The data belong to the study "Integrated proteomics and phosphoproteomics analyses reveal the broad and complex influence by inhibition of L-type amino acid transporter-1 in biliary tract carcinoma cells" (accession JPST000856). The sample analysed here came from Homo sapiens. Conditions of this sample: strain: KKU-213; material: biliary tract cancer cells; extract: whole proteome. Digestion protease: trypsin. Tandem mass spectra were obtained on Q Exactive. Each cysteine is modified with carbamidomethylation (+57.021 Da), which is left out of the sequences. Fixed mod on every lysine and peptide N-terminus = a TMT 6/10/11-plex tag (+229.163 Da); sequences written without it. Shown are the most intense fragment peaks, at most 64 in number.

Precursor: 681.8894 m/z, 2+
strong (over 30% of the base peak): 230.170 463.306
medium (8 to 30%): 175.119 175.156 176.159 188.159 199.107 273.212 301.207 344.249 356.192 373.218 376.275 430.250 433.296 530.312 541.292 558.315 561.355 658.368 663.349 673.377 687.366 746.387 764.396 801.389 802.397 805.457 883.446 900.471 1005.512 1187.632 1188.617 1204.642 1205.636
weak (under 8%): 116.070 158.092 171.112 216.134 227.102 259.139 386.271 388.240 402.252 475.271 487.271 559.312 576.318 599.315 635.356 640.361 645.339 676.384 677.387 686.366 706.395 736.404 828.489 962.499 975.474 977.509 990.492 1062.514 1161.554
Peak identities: 376.275 = y1 +K, 463.306 = y2 +S, 635.356 = y4 +GD, 706.395 = y5 +A, 805.457 = y6 +V, 977.509 = y8 +GN(+0.98), 386.271 = b1 +R, 558.315 = b3 +GN(+0.98), 900.471 = b7, 541.292 = b3-NH3, 640.361 = b4-NH3, 883.446 = b7-NH3, 673.377 = precursor-NH3 2+, 230.170 = cleaved tag
Possible peptides:
  RGN(+0.98)VAGDSK (secure, 98%)
Theoretical neutral mass: 1361.7669 Da
Precursor error: -1.9 ppm
Order not fixed by the main ion series: G2-N3, G6-D7